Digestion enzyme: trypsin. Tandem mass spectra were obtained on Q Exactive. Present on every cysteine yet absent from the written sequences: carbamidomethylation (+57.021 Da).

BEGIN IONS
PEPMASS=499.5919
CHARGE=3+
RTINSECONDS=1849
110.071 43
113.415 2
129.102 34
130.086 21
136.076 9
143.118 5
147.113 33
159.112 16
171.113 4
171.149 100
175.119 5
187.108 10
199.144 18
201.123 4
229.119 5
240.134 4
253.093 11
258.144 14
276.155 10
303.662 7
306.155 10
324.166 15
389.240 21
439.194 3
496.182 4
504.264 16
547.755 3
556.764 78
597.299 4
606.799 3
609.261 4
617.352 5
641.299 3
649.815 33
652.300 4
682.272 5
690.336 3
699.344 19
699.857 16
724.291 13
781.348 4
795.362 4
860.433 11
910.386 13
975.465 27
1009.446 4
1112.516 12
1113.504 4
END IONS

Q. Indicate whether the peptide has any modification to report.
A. The answer is no.

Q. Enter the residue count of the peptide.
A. Length: 13 residues.

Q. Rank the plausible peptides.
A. VVSVHDNEIDLEK
Estimated probability: 0.99
Alternative assignments: none found

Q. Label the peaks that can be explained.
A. 171.149 [a2]; 556.764 [y9++]; 110.071 [Imm-H]; 129.102 [y1-H2O]; 147.113 [y1]; 649.815 [y11++]; 975.465 [y8]; 389.240 [y3]; 130.086 [y1-NH3]; 699.344 [y12++]; 199.144 [b2]; 504.264 [y4]; 159.112 [internal VS-CO]; 324.166 [internal SVH]; 258.144 [y2-H2O]; 1112.516 [y9]; 860.433 [y7]; 253.093 [internal HD]; 306.155 [internal SVH-H2O]; 276.155 [y2]; 187.108 [internal VS]; 617.352 [y5]; 229.119 [internal ID]; 201.123 [internal ID-CO]; 496.182 [internal HDNE]; 597.299 [y10-H2O++]; 690.336 [y12-H2O++]; 439.194 [internal SVHD]; 547.755 [y9-H2O++]; 641.299 [y11-NH3++]

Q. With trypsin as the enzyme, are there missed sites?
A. None were missed.